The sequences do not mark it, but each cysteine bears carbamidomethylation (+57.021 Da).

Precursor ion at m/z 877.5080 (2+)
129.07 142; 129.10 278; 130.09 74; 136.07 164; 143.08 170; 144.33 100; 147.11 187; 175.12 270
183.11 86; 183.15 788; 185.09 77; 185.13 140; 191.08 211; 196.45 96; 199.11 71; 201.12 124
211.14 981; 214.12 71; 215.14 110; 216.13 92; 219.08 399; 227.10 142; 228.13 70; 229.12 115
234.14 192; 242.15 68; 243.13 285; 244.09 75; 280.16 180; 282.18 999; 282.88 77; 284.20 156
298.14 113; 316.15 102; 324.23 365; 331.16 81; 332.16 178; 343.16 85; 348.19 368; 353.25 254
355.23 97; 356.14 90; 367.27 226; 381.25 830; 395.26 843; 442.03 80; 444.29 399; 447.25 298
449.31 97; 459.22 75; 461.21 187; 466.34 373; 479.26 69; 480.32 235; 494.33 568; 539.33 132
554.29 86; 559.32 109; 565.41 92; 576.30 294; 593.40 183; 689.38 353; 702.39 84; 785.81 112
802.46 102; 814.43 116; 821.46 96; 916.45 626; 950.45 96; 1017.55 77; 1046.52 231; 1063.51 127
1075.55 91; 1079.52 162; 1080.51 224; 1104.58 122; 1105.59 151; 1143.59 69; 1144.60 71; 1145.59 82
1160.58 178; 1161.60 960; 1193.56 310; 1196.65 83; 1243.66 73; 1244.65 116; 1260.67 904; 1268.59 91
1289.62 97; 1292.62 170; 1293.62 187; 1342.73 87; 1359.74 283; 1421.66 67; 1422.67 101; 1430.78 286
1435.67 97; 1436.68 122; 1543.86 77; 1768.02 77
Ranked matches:
  LPLAVVGSNTIIEVNSK (0.99)
Modified residues: none
Chemical formula: C78H136N20O25
Monoisotopic mass: 1752.9985 Da
Share of listed intensity explained: 61%
Bonds covered: 14 of 16
From protein: Septin (SEPTIN7, A0A671WQF6)
Location: 238-254
Observed mass: 1753.001 Da
Fragment annotation: {"147.11": "y1+", "234.14": "y2+", "348.19": "y3+", "447.25": "y4+", "576.30": "y5+", "689.38": "y6+", "802.46": "y7+", "1017.55": "y9+", "1104.58": "y10+", "1161.60": "y11+", "1260.67": "y12+", "1359.74": "y13+", "1430.78": "y14+", "1543.86": "y15+", "211.14": "b2+", "324.23": "b3+", "395.26": "b4+", "494.33": "b5+", "593.40": "b6+", "129.10": "y1-H2O+", "130.09": "y1-NH3+", "216.13": "y2-H2O+", "331.16": "y3-NH3+", "1143.59": "y11-H2O+", "183.15": "a2+", "367.27": "a4+", "466.34": "a5+", "565.41": "a6+", "185.13": "int. LA", "201.12": "int. EV-CO", "214.12": "int. VN", "215.14": "int. TI", "229.12": "int. EV", "243.13": "int. IE", "282.18": "int. PLA", "284.20": "int. LAV", "343.16": "int. EVN", "381.25": "int. PLAV", "480.32": "int. PLAVV", "1105.59": "y10+ M+1", "1144.60": "y11-H2O+ M+1"}

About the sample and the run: Source species: Sparus aurata. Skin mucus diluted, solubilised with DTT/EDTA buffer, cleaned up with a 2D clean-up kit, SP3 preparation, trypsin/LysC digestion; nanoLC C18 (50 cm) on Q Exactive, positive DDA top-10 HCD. Conditions of this sample: material: skin mucus; treatment: hypoxia. enzyme=trypsin. Instrument | Q Exactive.